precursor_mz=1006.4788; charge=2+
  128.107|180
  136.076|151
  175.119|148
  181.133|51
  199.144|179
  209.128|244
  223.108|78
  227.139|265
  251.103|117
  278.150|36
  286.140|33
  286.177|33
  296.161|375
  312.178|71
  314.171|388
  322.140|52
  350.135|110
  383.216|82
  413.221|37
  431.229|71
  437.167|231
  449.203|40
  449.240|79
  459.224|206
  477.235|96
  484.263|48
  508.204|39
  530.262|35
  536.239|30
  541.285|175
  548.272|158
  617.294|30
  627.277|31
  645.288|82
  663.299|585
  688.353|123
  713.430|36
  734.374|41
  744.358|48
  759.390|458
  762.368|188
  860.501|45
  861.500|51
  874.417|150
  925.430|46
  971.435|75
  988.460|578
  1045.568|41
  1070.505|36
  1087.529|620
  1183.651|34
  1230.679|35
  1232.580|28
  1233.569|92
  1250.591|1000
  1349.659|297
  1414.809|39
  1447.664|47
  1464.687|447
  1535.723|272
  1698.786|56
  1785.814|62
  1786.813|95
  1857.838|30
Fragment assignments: y(1) (175.119) | y(2) (312.178) | y(3) (383.216) | y(4) (484.263) | y(5) (541.285) | y(6) (688.353) | y(7) (759.390) | y(8) (874.417) | y(9) (988.460) | y(10) (1087.529) | y(11) (1250.591) | y(12) (1349.659) | y(13) (1464.687) | y(14) (1535.723) | y(15) (1698.786) | y(16) (1785.814) | b(2) (227.139) | b(3) (314.171) | b(4) (477.235) | b(5) (548.272) | b(6) (663.299) | b(7) (762.368) | b(8) (925.430) | y(9)-NH3 (971.435) | y(10)-NH3 (1070.505) | y(11)-H2O (1232.580) | y(11)-NH3 (1233.569) | y(13)-NH3 (1447.664) | b(2)-H2O (209.128) | b(3)-H2O (296.161) | b(4)-H2O (459.224) | b(5)-H2O (530.262) | b(6)-H2O (645.288) | b(7)-H2O (744.358) | a(1) (128.107) | a(2) (199.144) | a(3) (286.177) | a(4) (449.240) | a(7) (734.374) | internal SY-CO (223.108) | internal SY (251.103) | internal ADV (286.140) | internal ASY (322.140) | internal YAD (350.135) | internal SYAD (437.167) | internal YADV (449.203) | Imm-Y (136.076) | y(16) iso1 (1786.813)
Possible identities: {"[+42.0106]-LASYADVYVNDAFGTAHR": 0.90}
Mods: acetylation on the N-terminus
Monoisotopic mass: 2010.9436 Da
Mass error: -0.3 ppm
Matched intensity: 93%
Backbone bonds with an ion: 16 of 17
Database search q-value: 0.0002
Protein's organism: Prevotella intermedia

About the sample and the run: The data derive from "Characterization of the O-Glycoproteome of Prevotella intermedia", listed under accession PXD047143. The sample was prepared from Prevotella intermedia ATCC 25611 = DSM 20706. Sample conditions: strain: ATCC 25611. Enzyme used for proteolysis: trypsin. MS/MS acquired on Orbitrap Fusion Lumos.